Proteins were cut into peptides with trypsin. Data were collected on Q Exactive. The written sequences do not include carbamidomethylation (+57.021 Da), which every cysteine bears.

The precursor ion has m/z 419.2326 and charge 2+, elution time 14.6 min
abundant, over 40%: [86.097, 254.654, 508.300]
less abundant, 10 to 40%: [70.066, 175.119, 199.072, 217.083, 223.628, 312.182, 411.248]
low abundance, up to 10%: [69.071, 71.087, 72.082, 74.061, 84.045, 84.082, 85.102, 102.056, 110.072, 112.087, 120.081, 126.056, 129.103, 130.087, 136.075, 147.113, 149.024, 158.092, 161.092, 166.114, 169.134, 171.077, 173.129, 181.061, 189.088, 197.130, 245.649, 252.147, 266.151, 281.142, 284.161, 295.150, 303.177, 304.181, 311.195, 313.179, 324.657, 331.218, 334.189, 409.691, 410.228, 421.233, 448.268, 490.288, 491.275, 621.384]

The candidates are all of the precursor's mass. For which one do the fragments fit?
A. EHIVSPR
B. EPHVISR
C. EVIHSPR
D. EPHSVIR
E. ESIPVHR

E; ESIPVHR. How many b and y ions match? 1 for A, 1 for B, 1 for C, 1 for D and 8 for E.

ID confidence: firm, 99%
Peaks accounted for:
mz,ion
70.066,immonium P
72.082,immonium V
84.045,immonium E-H2O
86.097,immonium L/I
102.056,a1
110.072,immonium H
112.087,immonium R-NH3
158.092,y1-NH3
169.134,internal PV-CO
175.119,y1
189.088,a2
197.130,internal PV
199.072,b2-H2O
217.083,b2
254.654,y4++
295.150,y2-NH3
311.195,y5++
312.182,y2
334.189,internal PVH
410.228,prec-H2O++
411.248,y3
490.288,y4-H2O
491.275,y4-NH3
508.300,y4
621.384,y5